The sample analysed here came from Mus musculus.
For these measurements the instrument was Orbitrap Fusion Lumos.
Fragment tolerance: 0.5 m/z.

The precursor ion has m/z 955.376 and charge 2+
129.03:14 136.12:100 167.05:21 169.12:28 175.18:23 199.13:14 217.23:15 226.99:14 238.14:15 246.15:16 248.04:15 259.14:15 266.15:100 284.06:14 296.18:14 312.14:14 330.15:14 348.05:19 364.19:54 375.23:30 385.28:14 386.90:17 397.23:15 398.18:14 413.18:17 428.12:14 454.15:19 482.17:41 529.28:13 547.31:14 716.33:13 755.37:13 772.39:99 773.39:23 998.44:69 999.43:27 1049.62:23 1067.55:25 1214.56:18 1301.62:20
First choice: S[+79.9663]PVFSFS[+79.9663]PEPGAGDEAR, secure
Modified residues: phosphorylation on S1 and phosphorylation on S7
Elemental formula: C77H114N20O33P2
Monoisotopic mass: 1908.7332 Da
Intensity explained: 58%
Cleavages seen: 7 of 16
Source protein: Serine/threonine-protein kinase BRSK1 (Brsk1, Q5RJI5)
Residues: 450-466
Peak labels:
167.05: b2-H3PO4
175.18: y1
246.15: y2
248.04: b2-NH3
266.15: b3-H3PO4
364.19: b3
375.23: y3
386.90: y8++
413.18: b4-H3PO4
529.28: y5-H2O
547.31: y5
755.37: y8-NH3
772.39: y8
773.39: y8 M+1
998.44: y10
999.43: y10 M+1
1067.55: y11-H3PO4
1214.56: y12-H3PO4
1301.62: y13-H3PO4